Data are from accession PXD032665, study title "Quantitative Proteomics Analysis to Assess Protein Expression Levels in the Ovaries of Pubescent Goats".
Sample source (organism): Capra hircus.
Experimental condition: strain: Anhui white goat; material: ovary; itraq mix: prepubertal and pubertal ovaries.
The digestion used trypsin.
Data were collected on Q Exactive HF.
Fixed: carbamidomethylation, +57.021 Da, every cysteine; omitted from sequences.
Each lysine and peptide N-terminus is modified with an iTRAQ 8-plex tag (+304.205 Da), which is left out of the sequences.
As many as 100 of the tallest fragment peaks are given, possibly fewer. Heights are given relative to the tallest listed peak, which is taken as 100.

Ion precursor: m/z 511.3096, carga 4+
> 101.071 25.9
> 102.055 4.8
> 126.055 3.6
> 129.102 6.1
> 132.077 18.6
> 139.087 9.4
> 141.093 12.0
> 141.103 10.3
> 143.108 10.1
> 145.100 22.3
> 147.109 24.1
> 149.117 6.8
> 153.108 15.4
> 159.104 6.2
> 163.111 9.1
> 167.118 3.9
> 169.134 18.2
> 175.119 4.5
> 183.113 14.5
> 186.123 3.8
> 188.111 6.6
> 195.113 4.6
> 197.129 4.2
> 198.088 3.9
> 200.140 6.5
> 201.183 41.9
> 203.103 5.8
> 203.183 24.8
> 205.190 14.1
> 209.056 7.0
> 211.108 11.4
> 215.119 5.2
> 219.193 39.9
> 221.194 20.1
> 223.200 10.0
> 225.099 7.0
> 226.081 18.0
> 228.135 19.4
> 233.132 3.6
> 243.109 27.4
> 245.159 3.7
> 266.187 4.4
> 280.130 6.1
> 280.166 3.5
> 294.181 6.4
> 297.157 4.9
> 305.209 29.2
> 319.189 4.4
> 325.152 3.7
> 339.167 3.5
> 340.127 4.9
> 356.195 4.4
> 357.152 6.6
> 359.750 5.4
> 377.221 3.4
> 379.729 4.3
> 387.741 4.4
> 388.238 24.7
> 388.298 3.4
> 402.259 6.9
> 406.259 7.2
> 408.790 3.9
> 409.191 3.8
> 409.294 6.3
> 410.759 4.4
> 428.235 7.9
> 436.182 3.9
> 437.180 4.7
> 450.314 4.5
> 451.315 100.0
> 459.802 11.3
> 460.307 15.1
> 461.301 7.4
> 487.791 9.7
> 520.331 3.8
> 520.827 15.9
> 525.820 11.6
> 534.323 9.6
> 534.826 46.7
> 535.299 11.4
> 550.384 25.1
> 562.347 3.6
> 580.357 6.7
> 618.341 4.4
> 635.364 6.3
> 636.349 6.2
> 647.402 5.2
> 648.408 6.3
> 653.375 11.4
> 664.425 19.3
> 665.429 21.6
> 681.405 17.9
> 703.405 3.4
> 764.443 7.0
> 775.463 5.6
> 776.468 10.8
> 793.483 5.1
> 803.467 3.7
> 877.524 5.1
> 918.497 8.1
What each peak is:
451.32 y1
580.36 y2
681.41 y3
877.52 y5
487.79 y6^2
406.26 b1
535.30 b2
636.35 b3
534.83 b4^2
562.35 y2-H2O
618.34 b3-H2O
525.82 b4-H2O^2
294.18 internal PPV
102.06 E immonium
305.21 cleaved tag
Top hit: TETKPPVTEK (99%)
Mods: only the fixed ones | Calculated mass: 2041.2187 Da | Mass error: -4.6 ppm | Protein: Microtubule associated protein 1B (MAP1B, A0A452EI94) | Observed mass: 2041.209 Da